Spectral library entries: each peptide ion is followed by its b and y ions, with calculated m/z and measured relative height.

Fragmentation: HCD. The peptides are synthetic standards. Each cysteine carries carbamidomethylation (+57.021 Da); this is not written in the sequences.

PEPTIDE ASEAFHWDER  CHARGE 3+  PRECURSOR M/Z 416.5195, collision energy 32
159.076 10 b2
175.119 20 y1
288.119 15 b3
304.162 100 y2
371.667 49 y5++
419.188 15 y3
445.201 12 y6++
480.720 10 y7++
545.241 5 y8++
588.757 7 y9++
605.268 53 y4
742.327 32 y5
889.395 10 y6
960.432 8 y7

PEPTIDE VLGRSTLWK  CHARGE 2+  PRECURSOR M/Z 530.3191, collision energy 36
147.113 53 y1
213.160 6 b2
333.192 30 y2
426.282 7 b4
457.266 3 b8++
480.785 11 y8++
513.314 1 b5
614.362 27 b6
634.356 3 y5
727.446 100 b7
847.478 34 y7
913.525 35 b8
960.562 21 y8

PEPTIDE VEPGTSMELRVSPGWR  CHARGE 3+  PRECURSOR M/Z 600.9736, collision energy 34
175.119 15 y1
229.118 17 b2
418.220 1 y3
429.241 1 y7++
485.783 15 y8++
515.273 5 y4
550.304 3 y9++
602.305 5 y5
615.824 8 y10++
659.340 18 y11++
701.373 7 y6
709.864 24 y12++
738.375 79 y13++
786.901 100 y14++
851.422 2 y15++
857.474 2 y7
970.558 2 y8